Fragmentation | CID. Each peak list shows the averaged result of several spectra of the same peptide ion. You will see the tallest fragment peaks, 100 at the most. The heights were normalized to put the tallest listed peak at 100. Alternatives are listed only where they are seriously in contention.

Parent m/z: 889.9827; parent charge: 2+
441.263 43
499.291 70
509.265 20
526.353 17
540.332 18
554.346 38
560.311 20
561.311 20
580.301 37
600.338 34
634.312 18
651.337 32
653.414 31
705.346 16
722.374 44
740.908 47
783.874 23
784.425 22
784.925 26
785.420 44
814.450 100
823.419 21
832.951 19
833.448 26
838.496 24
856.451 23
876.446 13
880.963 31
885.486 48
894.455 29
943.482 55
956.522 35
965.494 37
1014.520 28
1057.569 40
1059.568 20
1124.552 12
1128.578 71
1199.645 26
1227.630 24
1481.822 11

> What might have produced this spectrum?
NPSPLAAATAAPGVC(+57.02)LLR, near certain

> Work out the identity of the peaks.
509.265: b5; 561.311: y4; 580.301: b6; 634.312: b7-NH3; 651.337: b7; 705.346: b8-NH3; 722.374: b8; 740.908: y15^2; 784.425: y16^2; 784.925: y16^2 M+1; 785.420: y16^2 M+2; 814.450: y7; 823.419: b9; 832.951: y17^2; 833.448: y17^2 M+1; 876.446: b10-H2O; 880.963: precursor-H2O^2; 885.486: y8; 894.455: b10; 956.522: y9; 965.494: b11; 1057.569: y10; 1199.645: y12

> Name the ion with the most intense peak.
The peak at m/z 814.450 is y7: the last 7 residues (PGVCLLR), charge 1+.

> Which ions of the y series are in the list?
y4, y7, y8, y9, y10, y12, y15, y16 and y17.

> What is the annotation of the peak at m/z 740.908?
For m/z 740.908, the assignment is y15^2: the last 15 residues (PLAAATAAPGVCLLR), charge 2+.

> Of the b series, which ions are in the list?
b5, b6, b7, b8, b9, b10 and b11.